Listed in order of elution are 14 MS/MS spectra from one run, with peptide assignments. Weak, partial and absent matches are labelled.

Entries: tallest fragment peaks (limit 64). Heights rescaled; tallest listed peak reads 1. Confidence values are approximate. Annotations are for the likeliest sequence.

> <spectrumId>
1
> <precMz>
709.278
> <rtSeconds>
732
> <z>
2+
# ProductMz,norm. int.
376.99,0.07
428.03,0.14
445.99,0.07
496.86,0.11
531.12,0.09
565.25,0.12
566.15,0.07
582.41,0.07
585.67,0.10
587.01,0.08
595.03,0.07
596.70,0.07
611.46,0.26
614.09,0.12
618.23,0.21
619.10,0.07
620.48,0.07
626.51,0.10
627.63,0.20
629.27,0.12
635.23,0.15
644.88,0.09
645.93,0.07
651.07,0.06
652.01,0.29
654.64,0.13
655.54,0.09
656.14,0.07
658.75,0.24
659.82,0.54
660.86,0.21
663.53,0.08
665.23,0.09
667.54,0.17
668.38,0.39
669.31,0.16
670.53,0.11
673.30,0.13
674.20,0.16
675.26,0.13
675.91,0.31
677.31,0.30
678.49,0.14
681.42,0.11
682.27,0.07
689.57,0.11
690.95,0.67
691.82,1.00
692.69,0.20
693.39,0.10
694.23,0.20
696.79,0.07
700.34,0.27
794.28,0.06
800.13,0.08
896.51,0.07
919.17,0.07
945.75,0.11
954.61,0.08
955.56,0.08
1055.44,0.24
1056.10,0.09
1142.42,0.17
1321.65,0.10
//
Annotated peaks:
565.25  y6+
693.39  y7+
794.28  y8+
954.61  y9+
1055.44  y10+
1142.42  y11+
445.99  b4-H2O+
700.34  precursor-H2O++
Peptide candidates: {"M(ox)QSTC(cam)TQC(cam)GGSGK": "highly likely, 90%"}
Bond coverage: 6 of 12
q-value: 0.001

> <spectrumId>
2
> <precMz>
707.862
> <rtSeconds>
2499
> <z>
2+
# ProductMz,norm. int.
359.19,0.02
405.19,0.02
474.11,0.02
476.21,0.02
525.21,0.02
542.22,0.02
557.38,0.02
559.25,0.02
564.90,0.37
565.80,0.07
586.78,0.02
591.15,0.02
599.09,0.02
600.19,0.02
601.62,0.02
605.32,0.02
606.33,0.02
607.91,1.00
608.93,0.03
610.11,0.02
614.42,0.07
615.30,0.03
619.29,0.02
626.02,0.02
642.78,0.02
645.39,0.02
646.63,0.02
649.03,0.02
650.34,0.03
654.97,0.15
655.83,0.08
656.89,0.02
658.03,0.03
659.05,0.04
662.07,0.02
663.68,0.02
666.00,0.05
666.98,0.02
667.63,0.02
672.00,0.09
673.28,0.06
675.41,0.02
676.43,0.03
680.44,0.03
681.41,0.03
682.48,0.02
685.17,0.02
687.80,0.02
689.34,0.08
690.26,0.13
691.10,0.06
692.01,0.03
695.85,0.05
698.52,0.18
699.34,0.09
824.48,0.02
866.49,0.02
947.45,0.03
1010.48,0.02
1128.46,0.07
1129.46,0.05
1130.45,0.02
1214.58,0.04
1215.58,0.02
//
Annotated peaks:
476.21  y5+
591.15  y6+
947.45  y9+
559.25  y11++
1214.58  y12+
607.91  y12++
698.52  precursor-H2O++
1215.58  y12+ 13C
Peptide candidates: {"SIPVADQLDASGNK": "highly likely, 90%"}
Bond coverage: 5 of 13
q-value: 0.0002

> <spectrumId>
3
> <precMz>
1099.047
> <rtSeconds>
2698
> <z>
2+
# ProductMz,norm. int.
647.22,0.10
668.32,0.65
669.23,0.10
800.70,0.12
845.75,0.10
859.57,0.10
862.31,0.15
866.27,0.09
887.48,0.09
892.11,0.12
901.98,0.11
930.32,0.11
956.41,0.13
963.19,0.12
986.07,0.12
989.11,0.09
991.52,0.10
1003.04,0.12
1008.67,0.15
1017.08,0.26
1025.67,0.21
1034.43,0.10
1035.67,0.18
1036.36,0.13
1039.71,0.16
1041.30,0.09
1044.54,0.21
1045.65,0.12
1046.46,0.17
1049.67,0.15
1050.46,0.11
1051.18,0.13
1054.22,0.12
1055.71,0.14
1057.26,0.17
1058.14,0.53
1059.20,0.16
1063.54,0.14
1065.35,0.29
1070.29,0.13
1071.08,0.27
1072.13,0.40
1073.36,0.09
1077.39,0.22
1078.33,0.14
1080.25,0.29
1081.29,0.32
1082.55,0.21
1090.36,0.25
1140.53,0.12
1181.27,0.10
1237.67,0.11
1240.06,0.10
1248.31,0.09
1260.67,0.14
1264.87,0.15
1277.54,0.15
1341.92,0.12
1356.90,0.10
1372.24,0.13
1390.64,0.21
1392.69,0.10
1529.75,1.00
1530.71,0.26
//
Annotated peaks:
668.32  y6+
1392.69  y13+
862.31  b8+
1077.39  b10+
1529.75  b14+
669.23  y6+ 13C
1078.33  b10+ 13C
1530.71  b14+ 13C
Peptide candidates: {"NESTLIFGSQHSLDPHTSVK": "highly likely, 90%"}
Bond coverage: 4 of 19
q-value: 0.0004

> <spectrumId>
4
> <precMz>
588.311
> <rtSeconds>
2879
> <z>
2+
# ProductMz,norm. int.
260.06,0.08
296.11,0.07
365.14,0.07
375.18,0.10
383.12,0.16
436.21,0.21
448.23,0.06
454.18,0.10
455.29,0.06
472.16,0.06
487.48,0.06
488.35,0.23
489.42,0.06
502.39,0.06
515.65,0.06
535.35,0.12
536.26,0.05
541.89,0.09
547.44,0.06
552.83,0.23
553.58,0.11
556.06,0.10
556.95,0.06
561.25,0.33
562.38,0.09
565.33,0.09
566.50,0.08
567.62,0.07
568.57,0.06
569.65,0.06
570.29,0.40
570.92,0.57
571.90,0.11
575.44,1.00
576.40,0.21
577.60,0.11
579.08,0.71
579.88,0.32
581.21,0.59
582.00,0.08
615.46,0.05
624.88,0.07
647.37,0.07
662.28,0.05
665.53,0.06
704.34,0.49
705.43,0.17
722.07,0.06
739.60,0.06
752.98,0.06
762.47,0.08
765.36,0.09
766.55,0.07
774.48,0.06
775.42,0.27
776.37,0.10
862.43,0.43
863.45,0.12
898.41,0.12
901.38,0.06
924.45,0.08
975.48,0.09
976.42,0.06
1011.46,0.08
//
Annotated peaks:
260.06  y2+
375.18  y3+
488.35  y4+
575.44  y5+
704.34  y6+
775.42  y7+
862.43  y8+
975.48  y9+
472.16  b5+
296.11  b3-H2O+
383.12  b4-H2O+
454.18  b5-H2O+
898.41  b9-H2O+
1011.46  b10-H2O+
579.08  precursor-H2O++
489.42  y4+ 13C
576.40  y5+ 13C
705.43  y6+ 13C
776.37  y7+ 13C
863.45  y8+ 13C
976.42  y9+ 13C
Peptide candidates: {"EALSAESLDLK": "almost certain, 99%"}
Bond coverage: 8 of 10
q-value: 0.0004

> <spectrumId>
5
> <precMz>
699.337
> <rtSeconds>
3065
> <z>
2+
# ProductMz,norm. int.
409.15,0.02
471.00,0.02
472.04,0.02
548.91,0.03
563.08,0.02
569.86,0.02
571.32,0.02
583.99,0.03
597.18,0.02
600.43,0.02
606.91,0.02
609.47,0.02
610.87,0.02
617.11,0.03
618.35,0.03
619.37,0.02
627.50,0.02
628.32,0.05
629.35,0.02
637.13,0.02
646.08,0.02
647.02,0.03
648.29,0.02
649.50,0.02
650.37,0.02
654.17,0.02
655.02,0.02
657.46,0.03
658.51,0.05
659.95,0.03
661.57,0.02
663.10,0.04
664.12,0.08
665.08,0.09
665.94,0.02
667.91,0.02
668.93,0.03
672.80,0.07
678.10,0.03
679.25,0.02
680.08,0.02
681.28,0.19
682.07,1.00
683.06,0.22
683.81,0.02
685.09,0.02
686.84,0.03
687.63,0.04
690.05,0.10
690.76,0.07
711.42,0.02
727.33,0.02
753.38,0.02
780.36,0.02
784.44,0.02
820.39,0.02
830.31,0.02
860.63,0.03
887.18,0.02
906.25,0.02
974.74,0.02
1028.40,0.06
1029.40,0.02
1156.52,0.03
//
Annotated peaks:
571.32  y4+
628.32  y5+
1028.40  y9+
600.43  b6+
780.36  y7-H2O+
690.05  precursor-H2O++
629.35  y5+ 13C
1029.40  y9+ 13C
Peptide candidates: {"VGNVDDAVGYFNK": "highly likely, 90%"}
Bond coverage: 4 of 12
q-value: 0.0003

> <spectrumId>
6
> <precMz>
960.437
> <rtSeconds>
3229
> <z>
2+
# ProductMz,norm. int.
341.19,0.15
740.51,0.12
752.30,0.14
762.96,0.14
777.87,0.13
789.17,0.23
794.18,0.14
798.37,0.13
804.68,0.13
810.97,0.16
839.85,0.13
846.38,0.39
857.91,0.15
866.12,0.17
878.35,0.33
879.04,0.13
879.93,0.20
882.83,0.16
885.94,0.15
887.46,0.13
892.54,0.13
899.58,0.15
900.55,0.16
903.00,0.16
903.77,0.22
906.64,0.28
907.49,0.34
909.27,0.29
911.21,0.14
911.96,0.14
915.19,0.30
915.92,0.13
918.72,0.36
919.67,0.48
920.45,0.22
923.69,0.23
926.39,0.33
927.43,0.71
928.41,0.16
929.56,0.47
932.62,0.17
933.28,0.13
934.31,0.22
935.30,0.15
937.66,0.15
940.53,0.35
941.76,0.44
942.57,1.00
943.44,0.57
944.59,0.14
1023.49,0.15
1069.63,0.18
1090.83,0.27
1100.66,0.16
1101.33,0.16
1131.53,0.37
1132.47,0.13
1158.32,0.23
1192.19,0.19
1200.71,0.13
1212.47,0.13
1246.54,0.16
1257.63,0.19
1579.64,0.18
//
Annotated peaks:
341.19  y3+
1131.53  y10+
1246.54  y11+
846.38  y15++
789.17  b7+
1579.64  b14+
1132.47  y10+ 13C
Peptide candidates: {"EVWDGSDPVDYNTTPPK": "highly likely, 90%"}
Bond coverage: 4 of 16
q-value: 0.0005

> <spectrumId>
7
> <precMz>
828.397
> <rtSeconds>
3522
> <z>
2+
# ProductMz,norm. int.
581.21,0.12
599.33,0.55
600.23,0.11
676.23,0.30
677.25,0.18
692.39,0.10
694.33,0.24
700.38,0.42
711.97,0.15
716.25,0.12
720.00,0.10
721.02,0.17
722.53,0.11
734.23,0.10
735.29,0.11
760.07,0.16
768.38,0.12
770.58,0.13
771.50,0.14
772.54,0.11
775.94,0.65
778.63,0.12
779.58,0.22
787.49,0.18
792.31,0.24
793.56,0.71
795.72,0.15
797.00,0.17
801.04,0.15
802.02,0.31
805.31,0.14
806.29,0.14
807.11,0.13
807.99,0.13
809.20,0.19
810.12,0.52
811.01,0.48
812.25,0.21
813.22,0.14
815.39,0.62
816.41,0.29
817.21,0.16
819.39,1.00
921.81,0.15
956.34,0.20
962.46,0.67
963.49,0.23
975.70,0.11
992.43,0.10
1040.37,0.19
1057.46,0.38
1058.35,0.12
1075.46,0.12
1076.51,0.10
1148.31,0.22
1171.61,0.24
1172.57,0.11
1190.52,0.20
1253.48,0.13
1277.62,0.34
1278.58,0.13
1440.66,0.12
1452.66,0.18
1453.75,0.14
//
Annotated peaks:
599.33  y6+
700.38  y7+
815.39  y8+
962.46  y9+
1075.46  y10+
1190.52  y11+
1277.62  y12+
1440.66  y13+
721.02  y13++
771.50  y14++
581.21  b5+
694.33  b6+
956.34  b8+
1057.46  b9+
1253.48  b11+
1452.66  b13+
676.23  b6-H2O+
1040.37  b9-NH3+
819.39  precursor-H2O++
600.23  y6+ 13C
816.41  y8+ 13C
963.49  y9+ 13C
1058.35  b9+ 13C
1076.51  y10+ 13C
1278.58  y12+ 13C
1453.75  b13+ 13C
Peptide candidates: {"NTYSDLFDTPVQAGK": "almost certain, 99%"}
Bond coverage: 11 of 14
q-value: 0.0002

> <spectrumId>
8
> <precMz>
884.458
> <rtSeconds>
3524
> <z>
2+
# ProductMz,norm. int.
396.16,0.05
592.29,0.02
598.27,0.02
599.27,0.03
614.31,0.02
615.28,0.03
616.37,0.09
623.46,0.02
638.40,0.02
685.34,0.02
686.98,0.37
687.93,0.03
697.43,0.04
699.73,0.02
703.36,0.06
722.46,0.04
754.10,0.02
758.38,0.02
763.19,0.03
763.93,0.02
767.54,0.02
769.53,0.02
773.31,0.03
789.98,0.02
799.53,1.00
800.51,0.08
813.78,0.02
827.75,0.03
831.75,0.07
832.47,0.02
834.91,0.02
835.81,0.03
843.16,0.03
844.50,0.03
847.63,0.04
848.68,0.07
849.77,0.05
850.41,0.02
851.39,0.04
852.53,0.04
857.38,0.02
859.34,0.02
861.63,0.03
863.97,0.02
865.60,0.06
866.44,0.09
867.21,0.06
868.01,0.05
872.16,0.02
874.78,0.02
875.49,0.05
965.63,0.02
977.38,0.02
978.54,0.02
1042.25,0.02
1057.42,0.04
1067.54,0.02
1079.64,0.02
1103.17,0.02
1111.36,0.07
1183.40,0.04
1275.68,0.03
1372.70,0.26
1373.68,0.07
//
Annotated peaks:
1275.68  y12+
638.40  y12++
1372.70  y13+
686.98  y13++
722.46  y14++
799.53  y16++
834.91  y17++
396.16  b5+
850.41  b9+
978.54  b11+
773.31  y7-NH3+
875.49  precursor-H2O++
1373.68  y13+ 13C
Peptide candidates: {"VAPGAPPPYAGALDC(cam)ALK": "almost certain, 99%"}
Bond coverage: 7 of 17
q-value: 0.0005

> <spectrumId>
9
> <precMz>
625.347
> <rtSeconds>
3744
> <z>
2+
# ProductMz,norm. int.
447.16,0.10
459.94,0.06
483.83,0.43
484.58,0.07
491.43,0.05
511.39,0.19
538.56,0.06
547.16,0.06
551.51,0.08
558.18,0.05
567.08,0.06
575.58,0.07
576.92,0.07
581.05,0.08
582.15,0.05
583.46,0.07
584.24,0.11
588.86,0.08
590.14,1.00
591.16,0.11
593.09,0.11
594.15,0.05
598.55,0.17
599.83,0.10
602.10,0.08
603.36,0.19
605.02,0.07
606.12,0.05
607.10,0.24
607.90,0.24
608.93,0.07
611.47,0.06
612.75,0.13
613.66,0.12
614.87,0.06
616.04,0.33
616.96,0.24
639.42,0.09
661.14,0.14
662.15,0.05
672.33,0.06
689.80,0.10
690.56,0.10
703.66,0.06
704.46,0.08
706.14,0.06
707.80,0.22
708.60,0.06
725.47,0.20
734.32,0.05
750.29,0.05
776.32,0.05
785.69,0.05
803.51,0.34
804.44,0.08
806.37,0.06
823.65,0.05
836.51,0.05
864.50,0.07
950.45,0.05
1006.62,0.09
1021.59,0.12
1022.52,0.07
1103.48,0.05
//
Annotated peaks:
803.51  y7+
950.45  y8+
1021.59  y9+
511.39  y9++
447.16  b4+
1103.48  b10+
616.04  precursor-H2O++
804.44  y7+ 13C
1022.52  y9+ 13C
Peptide candidates: {"VEAM(ox)PTFVLVK": "almost certain, 99%"}
Bond coverage: 4 of 10
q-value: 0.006

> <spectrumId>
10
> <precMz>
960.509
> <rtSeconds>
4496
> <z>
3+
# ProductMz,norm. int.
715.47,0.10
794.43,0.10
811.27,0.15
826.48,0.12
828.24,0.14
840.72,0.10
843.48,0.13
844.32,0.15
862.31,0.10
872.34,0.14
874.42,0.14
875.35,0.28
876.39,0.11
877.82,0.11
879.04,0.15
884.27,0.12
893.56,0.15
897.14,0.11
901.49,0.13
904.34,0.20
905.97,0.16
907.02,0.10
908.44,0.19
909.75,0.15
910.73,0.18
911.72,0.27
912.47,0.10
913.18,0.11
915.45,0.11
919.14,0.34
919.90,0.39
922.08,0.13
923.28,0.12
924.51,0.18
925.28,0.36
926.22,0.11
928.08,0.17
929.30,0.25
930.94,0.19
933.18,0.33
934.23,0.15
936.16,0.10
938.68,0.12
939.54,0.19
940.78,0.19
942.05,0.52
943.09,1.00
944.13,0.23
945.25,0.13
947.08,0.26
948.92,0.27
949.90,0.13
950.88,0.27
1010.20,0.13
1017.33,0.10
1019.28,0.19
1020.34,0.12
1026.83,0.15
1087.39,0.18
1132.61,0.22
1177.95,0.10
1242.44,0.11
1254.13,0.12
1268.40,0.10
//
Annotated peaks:
715.47  y7+
843.48  y8+
897.14  y17++
1019.28  b20++
1132.61  b22++
1268.40  b25++
Peptide candidates: {"IVAIQYGTGAISGYVSQDNVQVGDVVVK": "about even, 60%", "something unlisted": "about even, 40%"}

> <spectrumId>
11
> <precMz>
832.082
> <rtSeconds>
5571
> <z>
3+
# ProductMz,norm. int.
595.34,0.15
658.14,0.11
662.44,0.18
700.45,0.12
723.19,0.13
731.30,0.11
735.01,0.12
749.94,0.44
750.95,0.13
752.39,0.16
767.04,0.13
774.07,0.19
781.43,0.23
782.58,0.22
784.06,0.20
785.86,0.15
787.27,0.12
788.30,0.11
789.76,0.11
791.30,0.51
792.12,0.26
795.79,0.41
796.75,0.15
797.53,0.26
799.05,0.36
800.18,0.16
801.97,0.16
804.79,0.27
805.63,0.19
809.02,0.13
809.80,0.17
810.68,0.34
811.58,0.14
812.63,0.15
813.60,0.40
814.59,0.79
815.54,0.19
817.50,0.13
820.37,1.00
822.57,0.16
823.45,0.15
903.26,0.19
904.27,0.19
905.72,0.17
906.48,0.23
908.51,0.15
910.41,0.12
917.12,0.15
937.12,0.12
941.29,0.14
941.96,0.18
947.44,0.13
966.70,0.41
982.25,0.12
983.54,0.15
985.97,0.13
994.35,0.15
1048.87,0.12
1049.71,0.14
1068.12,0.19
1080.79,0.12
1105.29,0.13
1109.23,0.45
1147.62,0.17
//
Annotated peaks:
791.30  y7+
904.27  y8+
1147.62  y10+
820.37  y14++
905.72  y16++
941.29  y17++
799.05  b8+
731.30  b14++
795.79  b15++
917.12  b17++
966.70  b18++
1109.23  b21++
792.12  y7+ 13C
800.18  b8+ 13C
Peptide candidates: {"EGVITIADGNTLYNELEVVEGMK": "highly likely, 90%"}
Bond coverage: 11 of 22
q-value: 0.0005

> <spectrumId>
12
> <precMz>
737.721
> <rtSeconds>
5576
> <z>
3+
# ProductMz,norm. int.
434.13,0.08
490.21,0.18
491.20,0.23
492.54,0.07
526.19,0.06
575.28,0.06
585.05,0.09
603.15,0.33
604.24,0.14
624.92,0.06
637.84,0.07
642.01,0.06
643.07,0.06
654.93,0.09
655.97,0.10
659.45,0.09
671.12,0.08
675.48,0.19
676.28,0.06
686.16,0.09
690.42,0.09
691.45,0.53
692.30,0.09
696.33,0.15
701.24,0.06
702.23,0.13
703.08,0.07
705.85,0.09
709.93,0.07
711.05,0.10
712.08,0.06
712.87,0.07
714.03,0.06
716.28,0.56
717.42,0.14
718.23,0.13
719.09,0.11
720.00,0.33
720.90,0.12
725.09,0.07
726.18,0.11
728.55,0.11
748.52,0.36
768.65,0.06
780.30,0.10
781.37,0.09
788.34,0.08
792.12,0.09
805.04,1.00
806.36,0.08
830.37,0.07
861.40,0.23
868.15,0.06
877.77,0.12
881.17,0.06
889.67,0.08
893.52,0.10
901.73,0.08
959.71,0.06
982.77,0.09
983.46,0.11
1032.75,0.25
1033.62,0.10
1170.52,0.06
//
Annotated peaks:
434.13  y4+
491.20  y5+
675.48  y7+
788.34  y8+
691.45  y14++
748.52  y15++
805.04  y16++
490.21  b4+
603.15  b5+
716.28  b6+
830.37  b7+
655.97  b12++
889.67  b17++
861.40  y17++ or b16++
717.42  b6+ 13C
Peptide candidates: {"(pyro)-QFC(cam)AIINPPQSAILAIGSAEK": "almost certain, 99%"}
Bond coverage: 9 of 20
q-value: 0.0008

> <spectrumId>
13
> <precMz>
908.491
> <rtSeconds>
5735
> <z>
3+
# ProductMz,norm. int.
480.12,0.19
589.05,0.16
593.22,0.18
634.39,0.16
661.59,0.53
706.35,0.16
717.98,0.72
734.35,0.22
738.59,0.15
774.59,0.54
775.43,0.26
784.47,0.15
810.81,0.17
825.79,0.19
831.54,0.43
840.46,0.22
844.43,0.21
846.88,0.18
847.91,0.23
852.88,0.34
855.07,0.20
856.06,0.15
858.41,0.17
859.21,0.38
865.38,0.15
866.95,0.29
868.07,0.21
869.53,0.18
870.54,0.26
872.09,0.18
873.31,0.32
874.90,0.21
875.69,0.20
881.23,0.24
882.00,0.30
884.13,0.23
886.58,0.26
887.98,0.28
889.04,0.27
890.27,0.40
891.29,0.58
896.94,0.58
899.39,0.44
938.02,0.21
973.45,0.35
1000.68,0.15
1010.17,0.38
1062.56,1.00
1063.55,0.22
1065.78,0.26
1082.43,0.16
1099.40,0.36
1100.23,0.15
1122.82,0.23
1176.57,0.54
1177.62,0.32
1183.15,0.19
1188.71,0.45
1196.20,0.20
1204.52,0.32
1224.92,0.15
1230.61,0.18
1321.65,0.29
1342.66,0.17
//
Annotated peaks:
480.12  y4+
593.22  y5+
706.35  y6+
1062.56  y10+
1176.57  y11+
589.05  y11++
858.41  y16++
1321.65  b12+
661.59  b12++
717.98  b13++
774.59  b14++
831.54  b15++
1122.82  b21++
1204.52  b22++
1000.68  b19-H2O++
1063.55  y10+ 13C
1177.62  y11+ 13C
Peptide candidates: {"LDEAVEHLTEAILLNPTSAILYAAR": "highly likely, 90%"}
Bond coverage: 9 of 24
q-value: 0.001

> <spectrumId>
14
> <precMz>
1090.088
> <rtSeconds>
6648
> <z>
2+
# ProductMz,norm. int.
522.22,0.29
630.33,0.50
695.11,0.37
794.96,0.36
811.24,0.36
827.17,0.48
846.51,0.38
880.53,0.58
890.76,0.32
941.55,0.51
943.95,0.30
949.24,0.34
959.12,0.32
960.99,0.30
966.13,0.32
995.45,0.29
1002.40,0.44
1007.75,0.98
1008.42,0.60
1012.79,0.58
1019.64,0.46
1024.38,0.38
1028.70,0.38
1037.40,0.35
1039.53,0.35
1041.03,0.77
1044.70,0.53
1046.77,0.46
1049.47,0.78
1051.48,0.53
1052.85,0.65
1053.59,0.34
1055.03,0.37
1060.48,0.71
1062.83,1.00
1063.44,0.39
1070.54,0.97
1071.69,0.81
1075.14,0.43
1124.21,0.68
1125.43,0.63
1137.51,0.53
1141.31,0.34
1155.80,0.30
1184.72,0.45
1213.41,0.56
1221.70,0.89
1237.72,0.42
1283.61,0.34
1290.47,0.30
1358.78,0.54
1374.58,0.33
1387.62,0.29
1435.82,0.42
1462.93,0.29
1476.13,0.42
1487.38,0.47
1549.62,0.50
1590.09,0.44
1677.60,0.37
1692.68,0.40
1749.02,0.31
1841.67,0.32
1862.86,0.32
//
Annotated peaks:
630.33  y6+
880.53  y8+
995.45  y9+
1221.70  y11+
1435.82  y13+
1749.02  y16+
1184.72  b11+
1862.86  b17+
Peptide candidates: {"(ac)-MDAAALETLILDLHAIEAVK": "almost certain, 99%"}
Bond coverage: 7 of 19
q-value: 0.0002

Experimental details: Digestion protease: trypsin. The spectra were recorded with CID fragmentation. Fragments were measured at unit resolution, so match them within 0.5 m/z.